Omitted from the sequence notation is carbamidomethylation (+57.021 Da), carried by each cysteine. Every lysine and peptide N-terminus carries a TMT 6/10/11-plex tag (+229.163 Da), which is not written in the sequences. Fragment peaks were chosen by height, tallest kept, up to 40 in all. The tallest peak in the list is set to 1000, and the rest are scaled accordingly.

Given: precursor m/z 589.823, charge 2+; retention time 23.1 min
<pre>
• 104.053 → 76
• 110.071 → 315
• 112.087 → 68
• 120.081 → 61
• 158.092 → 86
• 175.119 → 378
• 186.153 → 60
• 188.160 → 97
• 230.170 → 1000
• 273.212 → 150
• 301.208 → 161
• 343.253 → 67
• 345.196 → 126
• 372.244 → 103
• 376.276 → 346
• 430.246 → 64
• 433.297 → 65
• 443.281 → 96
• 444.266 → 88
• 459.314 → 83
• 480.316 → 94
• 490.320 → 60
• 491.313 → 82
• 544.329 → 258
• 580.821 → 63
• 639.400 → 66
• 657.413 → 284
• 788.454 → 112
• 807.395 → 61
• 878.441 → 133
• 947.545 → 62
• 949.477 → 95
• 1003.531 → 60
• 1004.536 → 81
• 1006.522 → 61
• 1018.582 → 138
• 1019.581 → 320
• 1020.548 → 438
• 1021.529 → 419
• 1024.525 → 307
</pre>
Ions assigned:
ion	m/z
M immonium	104.053
R-NH3 immonium	112.087
y1-NH3	158.092
y1	175.119
cleaved tag	230.170
a1	273.212
b1	301.208
b2	372.244
b3	443.281
b4	544.329
prec-H2O(2+)	580.821
b5-H2O	639.400
b5	657.413
b6	788.454
y7	807.395
y8	878.441
b8	1004.536
Candidate peptides: {"AAATLMSER": "99%"}
Modifications: only the fixed ones
Chemical formula: C46[13C]4H88N13[15N]O16S
Calculated monoisotopic mass: 1177.6328 Da
Explained intensity: 48%
Bond coverage: 7 of 8
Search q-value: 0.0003
Source protein: Band 3 anion transport protein (SLC4A1, P02730)
Position in protein: 284-292
Organism: Homo sapiens
Order not shown by the fragments: S7-E8

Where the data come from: Species of origin: Homo sapiens. Recorded for this sample: run type: fraction series; material: synovial tissue; mixed groups: rheumatoid arthritis pools and osteoarthritis pools; extract: high pH reversed-phase peptide fraction. Protein cleavage by trypsin. Fragmentation by HCD; spectra measured on Q Exactive.